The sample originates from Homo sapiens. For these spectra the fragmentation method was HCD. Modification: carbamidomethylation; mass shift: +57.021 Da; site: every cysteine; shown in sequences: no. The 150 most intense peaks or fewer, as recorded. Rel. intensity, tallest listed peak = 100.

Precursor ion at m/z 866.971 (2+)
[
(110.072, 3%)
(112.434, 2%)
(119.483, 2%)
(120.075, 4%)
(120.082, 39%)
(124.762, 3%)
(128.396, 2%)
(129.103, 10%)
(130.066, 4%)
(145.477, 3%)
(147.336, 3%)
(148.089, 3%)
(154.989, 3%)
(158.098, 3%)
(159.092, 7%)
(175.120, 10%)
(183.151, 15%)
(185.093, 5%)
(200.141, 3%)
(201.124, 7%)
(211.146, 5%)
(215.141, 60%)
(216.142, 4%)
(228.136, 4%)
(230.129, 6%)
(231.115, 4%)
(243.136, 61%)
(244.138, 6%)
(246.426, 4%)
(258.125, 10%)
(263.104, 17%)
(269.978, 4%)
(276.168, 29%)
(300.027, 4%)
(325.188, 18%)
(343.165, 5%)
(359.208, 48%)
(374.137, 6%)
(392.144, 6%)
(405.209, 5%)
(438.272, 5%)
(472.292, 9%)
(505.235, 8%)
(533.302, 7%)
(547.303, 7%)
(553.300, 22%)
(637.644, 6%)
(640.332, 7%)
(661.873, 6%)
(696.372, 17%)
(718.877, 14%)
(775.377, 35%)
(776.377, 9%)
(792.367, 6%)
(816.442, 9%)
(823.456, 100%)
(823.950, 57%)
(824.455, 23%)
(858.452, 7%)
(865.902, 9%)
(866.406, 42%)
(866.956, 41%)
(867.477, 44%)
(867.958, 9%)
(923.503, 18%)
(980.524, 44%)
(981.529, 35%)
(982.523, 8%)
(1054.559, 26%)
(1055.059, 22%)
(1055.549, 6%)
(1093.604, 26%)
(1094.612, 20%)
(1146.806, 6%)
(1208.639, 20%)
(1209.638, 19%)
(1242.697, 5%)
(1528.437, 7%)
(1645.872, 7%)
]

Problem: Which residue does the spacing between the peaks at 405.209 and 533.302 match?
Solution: The match is lysine (K): gap 128.093, residue mass 128.095.

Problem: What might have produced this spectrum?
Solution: SPLNLDIGQVYKETR
Match probability: 0.99

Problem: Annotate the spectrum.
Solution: y_1 (175.120), b_2 (185.093), y_2 (276.168), int PLN (325.188), int NLD (343.165), y_3 (405.209), int PLNL (438.272), y_4 (533.302), y_9++ (547.303), int PLNLD (553.300), b_6 (640.332), y_5 (696.372), y_14++ (823.456), precursor-NH3++ (858.452), y_7 (923.503), y_8 (980.524), y_8 iso1 (981.529), y_9 (1093.604), y_9 iso1 (1094.612), y_10 (1208.639), y_10 iso1 (1209.638), y_14 (1645.872)

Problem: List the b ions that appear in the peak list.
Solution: b2 and b6.

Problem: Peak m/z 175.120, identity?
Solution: That peak, m/z 175.120, is y_1: the last residue (R), charge 1+.

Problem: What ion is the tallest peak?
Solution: The ion y_14++ gives the peak at m/z 823.456; it corresponds to the last 14 residues (PLNLDIGQVYKETR), charge 2+.